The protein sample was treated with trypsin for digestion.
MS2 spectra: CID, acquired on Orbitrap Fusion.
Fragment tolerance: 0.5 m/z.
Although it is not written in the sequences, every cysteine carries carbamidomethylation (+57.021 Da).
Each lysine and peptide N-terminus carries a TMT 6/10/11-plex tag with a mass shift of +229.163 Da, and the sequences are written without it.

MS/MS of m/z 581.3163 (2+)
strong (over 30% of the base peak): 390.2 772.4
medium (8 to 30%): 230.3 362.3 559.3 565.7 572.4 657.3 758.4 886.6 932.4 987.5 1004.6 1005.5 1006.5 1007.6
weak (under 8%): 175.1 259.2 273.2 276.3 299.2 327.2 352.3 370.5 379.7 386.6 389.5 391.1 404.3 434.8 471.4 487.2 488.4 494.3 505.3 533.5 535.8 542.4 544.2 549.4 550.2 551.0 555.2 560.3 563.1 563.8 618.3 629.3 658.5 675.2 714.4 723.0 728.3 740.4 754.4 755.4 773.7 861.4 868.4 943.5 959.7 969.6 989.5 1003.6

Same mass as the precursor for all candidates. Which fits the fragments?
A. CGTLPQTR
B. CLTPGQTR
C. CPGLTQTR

C, sequence CPGLTQTR.

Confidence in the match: near certain
Peak identities:
* 175.1 = y(1)
* 259.2 = y(2)-NH3
* 362.3 = a(1)
* 390.2 = b(1)
* 391.1 = b(1) 13C
* 505.3 = y(4)
* 544.2 = b(3)
* 572.4 = precursor-H2O++
* 629.3 = a(4)
* 657.3 = b(4)
* 658.5 = b(4) 13C
* 675.2 = y(6)
* 740.4 = b(5)-H2O
* 755.4 = y(7)-NH3
* 758.4 = b(5)
* 772.4 = y(7)
* 868.4 = b(6)-H2O
* 886.6 = b(6)
* 987.5 = b(7)